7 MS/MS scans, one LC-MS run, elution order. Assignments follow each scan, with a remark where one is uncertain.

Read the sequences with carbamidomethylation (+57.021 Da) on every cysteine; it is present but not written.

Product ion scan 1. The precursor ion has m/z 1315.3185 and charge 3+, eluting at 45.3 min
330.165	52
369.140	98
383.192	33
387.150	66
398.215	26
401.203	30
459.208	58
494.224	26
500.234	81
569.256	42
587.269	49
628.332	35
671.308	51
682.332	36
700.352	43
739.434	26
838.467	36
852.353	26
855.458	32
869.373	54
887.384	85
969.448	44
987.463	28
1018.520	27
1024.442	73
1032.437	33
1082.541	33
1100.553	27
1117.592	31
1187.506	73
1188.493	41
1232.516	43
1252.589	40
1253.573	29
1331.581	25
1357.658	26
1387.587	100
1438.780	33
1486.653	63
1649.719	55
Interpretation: SIEEQLGTEIKPIPSSIDKNLYVAEYHSESGENKH isolated at M+2
Match confidence: firm, 99%
Modifications: none | Explained intensity: 77% | Backbone bonds with an ion: 17 of 34
Interpreted peaks: y_12+ 1387.59, internal-EEQ-H2O 369.14, y_8+ 887.38, internal-IEEQ 500.23, y_10+ 1187.51, y_9+ 1024.44, internal-EEQ 387.15, y_13+ 1486.65, b_4+ 459.21, y_14+ 1649.72, y_8-H2O+ 869.37, b_3+ 330.17, y_6+ 671.31, b_5+ 587.27, b_9-H2O+ 969.45, b_6+ 700.35, b_5-H2O+ 569.26, y_22++ 1252.59, internal-PSSIDK 628.33, b_13+ 1438.78, b_10-H2O+ 1082.54, b_16++ 855.46, internal-LGTE 401.20, b_9+ 987.46, b_10+ 1100.55, y_3+ 398.22, y_24++ 1357.66

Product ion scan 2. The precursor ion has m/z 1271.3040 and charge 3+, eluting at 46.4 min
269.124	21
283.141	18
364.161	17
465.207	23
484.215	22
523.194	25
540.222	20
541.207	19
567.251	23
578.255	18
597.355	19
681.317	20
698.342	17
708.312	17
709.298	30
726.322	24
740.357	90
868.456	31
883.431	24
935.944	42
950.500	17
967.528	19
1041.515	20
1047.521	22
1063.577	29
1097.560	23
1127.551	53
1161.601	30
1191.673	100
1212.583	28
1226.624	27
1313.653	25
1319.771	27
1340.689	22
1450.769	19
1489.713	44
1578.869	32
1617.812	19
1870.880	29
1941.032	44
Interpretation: TGNGPMSVCVKPEIERDPLLKPANSNTLGQTLDSTA isolated at M+1
Match confidence: tentative, 60%
Interpreted peaks: internal-PEIERD 740.36, y_19+ 1941.03, y_15+ 1489.71, b_17++ 935.94, b_21++ 1161.60, b_17+ 1870.88, b_8-H2O+ 726.32, b_20++ 1097.56, y_25++ 1340.69, internal-PANSN 484.22, internal-NGP 269.12, b_6-H2O+ 540.22, b_6-NH3+ 541.21, y_16+ 1617.81, internal-PAN 283.14

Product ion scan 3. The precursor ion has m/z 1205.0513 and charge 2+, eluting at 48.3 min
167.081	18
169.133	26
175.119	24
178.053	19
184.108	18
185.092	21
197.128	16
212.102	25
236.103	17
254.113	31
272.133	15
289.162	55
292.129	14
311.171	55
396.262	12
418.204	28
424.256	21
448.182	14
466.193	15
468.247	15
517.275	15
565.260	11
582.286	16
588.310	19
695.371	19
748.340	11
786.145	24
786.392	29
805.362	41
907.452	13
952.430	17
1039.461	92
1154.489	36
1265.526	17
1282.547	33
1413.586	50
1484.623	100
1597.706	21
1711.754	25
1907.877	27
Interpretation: QTPSSPVNIAMQDSFGCAVENR isolated at M+1
Match confidence: firm, 99%
Modifications: only the fixed ones | Explained intensity: 80% | Backbone bonds with an ion: 16 of 21
Interpreted peaks: y_13+ 1484.62, y_9+ 1039.46, internal-PVN 311.17, y_2+ 289.16, y_12+ 1413.59, y_7+ 805.36, y_10+ 1154.49, y_11+ 1282.55, y_3+ 418.20, y_17+ 1907.88, internal-PV-CO 169.13, y_15+ 1711.75, b_2-H2O+ 212.10, y_1+ 175.12, y_14+ 1597.71, internal-PS 185.09, internal-PVNI 424.26, y_5+ 588.31, internal-PS-H2O 167.08, y_8+ 952.43, y_11-NH3+ 1265.53, internal-PSSPVN 582.29, internal-PV 197.13, y_2-NH3+ 272.13, y_4+ 517.28, internal-PSSPV 468.25, internal-SFG 292.13, b_9-NH3+ 907.45, y_6+ 748.34

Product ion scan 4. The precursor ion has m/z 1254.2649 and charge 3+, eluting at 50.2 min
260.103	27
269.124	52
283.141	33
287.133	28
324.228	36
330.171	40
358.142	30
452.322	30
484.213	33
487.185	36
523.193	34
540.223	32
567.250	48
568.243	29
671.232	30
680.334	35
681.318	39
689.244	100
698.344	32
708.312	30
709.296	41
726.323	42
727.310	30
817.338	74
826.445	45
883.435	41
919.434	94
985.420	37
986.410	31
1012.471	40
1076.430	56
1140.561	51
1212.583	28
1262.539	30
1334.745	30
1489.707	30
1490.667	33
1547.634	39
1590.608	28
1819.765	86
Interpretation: TGNGPMSVCVKPEMESDPLLKPANSNTLGQTLDSTA isolated at M+1
Match confidence: tentative, 60%
Interpreted peaks: b_17+ 1819.77, b_8-H2O+ 726.32, b_10-H2O+ 985.42, b_6-H2O+ 540.22, b_10-NH3+ 986.41, b_8-NH3+ 727.31, y_15+ 1489.71

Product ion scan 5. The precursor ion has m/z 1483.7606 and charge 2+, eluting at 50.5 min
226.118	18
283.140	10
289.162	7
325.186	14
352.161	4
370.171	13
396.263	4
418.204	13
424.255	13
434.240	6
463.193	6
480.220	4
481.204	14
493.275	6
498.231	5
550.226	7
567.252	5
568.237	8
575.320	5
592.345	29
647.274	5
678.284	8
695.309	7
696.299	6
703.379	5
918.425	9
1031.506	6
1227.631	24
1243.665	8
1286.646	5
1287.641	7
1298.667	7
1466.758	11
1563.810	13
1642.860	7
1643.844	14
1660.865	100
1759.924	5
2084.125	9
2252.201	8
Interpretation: QSGPQSQPAPLNVPPPAAPVLGTINDENR isolated at M+2
Match confidence: firm, 99%
Modifications: none | Explained intensity: 91% | Backbone bonds with an ion: 15 of 28
Interpreted peaks: y_16+ 1660.87, internal-PAPLNV 592.35, y_11+ 1227.63, internal-PQ 226.12, y_16-NH3+ 1643.84, internal-PLN 325.19, b_5-NH3+ 481.20, y_3+ 418.20, internal-PLNV 424.26, y_15+ 1563.81, b_4+ 370.17, y_14+ 1466.76, internal-GPQ 283.14, y_20+ 2084.13, y_8+ 918.43, y_22+ 2252.20, b_6-NH3+ 568.24, y_12+ 1298.67, b_13-NH3+ 1287.64, b_7-H2O+ 695.31, y_16-H2O+ 1642.86, y_2+ 289.16, internal-PAPLN 493.28, y_9+ 1031.51, internal-PPPAA 434.24, b_7-NH3+ 696.30, b_6-H2O+ 567.25, y_5+ 647.27, y_17+ 1759.92, b_5+ 498.23, b_13-H2O+ 1286.65, b_4-H2O+ 352.16, b_5-H2O+ 480.22

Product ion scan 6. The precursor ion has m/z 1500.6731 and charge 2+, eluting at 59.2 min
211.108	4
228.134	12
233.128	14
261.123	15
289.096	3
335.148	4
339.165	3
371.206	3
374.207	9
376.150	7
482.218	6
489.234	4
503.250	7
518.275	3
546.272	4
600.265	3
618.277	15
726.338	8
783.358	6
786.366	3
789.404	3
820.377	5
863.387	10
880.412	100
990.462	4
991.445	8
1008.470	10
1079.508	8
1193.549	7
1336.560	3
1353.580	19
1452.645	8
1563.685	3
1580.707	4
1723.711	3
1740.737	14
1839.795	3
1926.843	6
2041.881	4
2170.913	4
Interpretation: VQIDPYLEDSVCQVCNAQPGPFFCR isolated at M+1
Match confidence: firm, 99%
Modifications: only the fixed ones | Explained intensity: 93% | Backbone bonds with an ion: 17 of 24
Interpreted peaks: y_7+ 880.41, y_11+ 1353.58, internal-PYLED 618.28, internal-PY 261.12, internal-PY-CO 233.13, y_14+ 1740.74, b_2+ 228.13, y_7-NH3+ 863.39, y_8+ 1008.47, internal-PYL 374.21, y_8-NH3+ 991.45, y_5+ 726.34, y_9+ 1079.51, y_12+ 1452.65, internal-PYLE 503.25, y_10+ 1193.55, internal-DPY 376.15, y_6+ 783.36, y_16+ 1926.84, y_3+ 482.22, y_13+ 1580.71, y_17+ 2041.88, internal-IDPY 489.23, y_2+ 335.15, y_18+ 2170.91, internal-PGPFF 546.27, b_2-NH3+ 211.11, y_11-NH3+ 1336.56, y_14-NH3+ 1723.71, y_15+ 1839.80, y_13-NH3+ 1563.69, internal-CQ 289.10

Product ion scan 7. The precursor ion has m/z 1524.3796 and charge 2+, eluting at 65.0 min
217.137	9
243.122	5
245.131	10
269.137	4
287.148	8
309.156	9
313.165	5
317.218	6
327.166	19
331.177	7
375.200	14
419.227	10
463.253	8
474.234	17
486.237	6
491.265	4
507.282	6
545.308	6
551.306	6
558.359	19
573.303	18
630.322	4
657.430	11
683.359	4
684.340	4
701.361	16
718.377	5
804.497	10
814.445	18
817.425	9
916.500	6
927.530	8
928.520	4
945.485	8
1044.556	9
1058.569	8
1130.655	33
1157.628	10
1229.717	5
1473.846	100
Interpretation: GAAARPKPQSEVPLRM(ox)LVPTQFVGAIIGK
Match confidence: good, 85%
Modifications: oxidation on M16 | Explained intensity: 18% | Backbone bonds with an ion: 6 of 28
Interpreted peaks: y_11+ 1130.66, y_6+ 558.36, y_7+ 657.43, y_8+ 804.50, y_3+ 317.22, y_12+ 1229.72

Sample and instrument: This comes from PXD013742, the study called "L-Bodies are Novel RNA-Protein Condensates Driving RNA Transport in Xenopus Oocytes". Sample source (organism): Xenopus laevis. Sample conditions: material: oocyte lysate, cross-linked, size-exclusion void-volume fractions; time: stage II oocyte. Proteolysis was carried out with trypsin. Which instrument? Q Exactive.